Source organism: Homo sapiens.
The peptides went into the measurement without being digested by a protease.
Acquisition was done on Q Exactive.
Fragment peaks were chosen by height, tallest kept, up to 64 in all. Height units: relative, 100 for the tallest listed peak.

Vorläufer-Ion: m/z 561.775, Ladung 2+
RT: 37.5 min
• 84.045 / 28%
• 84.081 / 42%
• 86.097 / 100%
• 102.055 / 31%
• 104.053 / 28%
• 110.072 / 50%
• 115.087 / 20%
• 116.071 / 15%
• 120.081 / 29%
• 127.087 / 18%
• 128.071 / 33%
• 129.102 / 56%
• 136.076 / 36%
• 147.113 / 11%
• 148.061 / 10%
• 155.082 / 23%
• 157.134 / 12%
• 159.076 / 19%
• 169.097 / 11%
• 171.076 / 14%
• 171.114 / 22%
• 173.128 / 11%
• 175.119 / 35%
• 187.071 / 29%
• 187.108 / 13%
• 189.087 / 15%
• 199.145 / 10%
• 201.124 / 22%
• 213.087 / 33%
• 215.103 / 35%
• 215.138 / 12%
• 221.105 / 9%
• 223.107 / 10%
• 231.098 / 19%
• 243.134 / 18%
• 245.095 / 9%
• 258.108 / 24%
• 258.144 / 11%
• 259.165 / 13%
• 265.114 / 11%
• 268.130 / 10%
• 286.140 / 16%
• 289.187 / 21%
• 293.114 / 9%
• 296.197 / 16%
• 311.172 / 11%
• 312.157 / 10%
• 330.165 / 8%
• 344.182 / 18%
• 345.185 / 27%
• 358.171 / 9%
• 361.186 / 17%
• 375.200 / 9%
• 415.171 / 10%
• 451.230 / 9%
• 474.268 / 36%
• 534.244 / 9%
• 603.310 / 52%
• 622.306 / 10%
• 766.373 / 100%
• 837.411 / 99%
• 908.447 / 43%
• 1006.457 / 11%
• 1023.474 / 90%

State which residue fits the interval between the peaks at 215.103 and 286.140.
A residue mass of 71.037, that of alanine (A), matches the observed gap of 71.037.

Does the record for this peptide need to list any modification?
No.

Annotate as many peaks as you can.
y1 175.12
y3 375.20
y4 474.27
y5 603.31
y6 766.37
y7 837.41
y8 908.45
y9 1023.47
b2 215.10
b3 286.14
y3-NH3 358.17
y9-NH3 1006.46
b3-H2O 268.13
a2 187.11
a3 258.14
internal-DAA 258.11
imm(E-H2O) 84.05
imm(E) 102.06
imm(Y) 136.08

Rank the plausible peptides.
VDAAYEVAER
Estimated probability: 0.99
Could also be: none in contention

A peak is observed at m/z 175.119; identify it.
Assignment for m/z 175.119: y1, i.e. the last residue (R), charge 1+.

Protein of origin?
Matrix metalloproteinase-20 (MMP20, O60882), residues 347 to 356.

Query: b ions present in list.
b2 and b3.